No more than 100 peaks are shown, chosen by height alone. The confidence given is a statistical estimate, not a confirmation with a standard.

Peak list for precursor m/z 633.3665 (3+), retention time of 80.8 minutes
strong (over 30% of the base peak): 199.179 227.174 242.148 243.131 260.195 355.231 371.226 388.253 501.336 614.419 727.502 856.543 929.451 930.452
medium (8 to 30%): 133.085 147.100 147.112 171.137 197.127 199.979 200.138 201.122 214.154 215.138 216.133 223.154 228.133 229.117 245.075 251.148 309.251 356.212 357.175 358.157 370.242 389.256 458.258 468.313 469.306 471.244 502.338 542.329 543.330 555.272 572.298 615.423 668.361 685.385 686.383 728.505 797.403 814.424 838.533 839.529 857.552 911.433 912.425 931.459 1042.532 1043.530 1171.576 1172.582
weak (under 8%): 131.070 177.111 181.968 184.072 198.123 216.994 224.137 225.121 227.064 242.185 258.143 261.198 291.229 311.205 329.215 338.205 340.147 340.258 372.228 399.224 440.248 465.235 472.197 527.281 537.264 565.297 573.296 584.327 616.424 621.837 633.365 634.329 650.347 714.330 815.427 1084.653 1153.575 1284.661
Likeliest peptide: SKLENLEDLEIIIQLK - 0.99
Modified residues: none; Molecular formula: C85H148N20O28; Explained intensity: 83%; Cleavages seen: 14 of 15; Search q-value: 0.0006; Order not shown by the fragments: S1-K2
What each peak is:
- y1, 147.112
- y2, 260.195
- y3, 388.253
- y4, 501.336
- y5, 614.419
- y6, 727.502
- y7, 856.543
- y9, 1084.653
- b2, 216.133
- b3, 329.215
- b4, 458.258
- b5, 572.298
- b6, 685.385
- b7, 814.424
- b8, 929.451
- b9, 1042.532
- b10, 1171.576
- b11, 1284.661
- y2-18, 242.185
- y3-18, 370.242
- y3-17, 371.226
- y7-18, 838.533
- b2-18, 198.123
- b3-18, 311.205
- b4-18, 440.248
- b5-17, 555.272
- b6-17, 668.361
- b7-17, 797.403
- b8-18, 911.433
- b8-17, 912.425
- b10-18, 1153.575
- p^3+, 633.365
- int(II-28), 199.179
- int(NL-28), 200.138
- int(DL-28), 201.122
- int(IQ-28), 214.154
- int(LE-28), 215.138
- int(LE-18), 225.121
- int(ED-18), 227.064
- int(II), 227.174
- int(NL), 228.133
- int(DL), 229.117
- int(IQ), 242.148
- int(LE), 243.131
- int(ED), 245.075
- int(LED-18), 340.147
- int(III), 340.258
- int(IIQ), 355.231
- int(LEN), 357.175
- int(LED), 358.157
- int(IIIQ), 468.313
- int(LEDL), 471.244
- int(NLED), 472.197
- y2 isotope, 261.198
- y3-17 isotope, 372.228
- y3 isotope, 389.256
- y4 isotope, 502.338
- b5 isotope, 573.296
- y5 isotope, 615.423
- y5 2nd isotope, 616.424
- b6 isotope, 686.383
- y6 isotope, 728.505
- b7 isotope, 815.427
- y7-18 isotope, 839.529
- y7 isotope, 857.552
- b8 isotope, 930.452
- b8 2nd isotope, 931.459
- b9 isotope, 1043.530
- b10 isotope, 1172.582

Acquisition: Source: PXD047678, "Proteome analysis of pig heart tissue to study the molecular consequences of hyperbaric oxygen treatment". The sample derives from Sus scrofa domesticus. Experimental condition: material: heart tissue (left ventricle); treatment: control (normobaric ventilation); extract: Triton X-100 soluble supernatant. The digest was prepared with trypsin. Spectra were acquired by HCD fragmentation; the instrument was Q Exactive.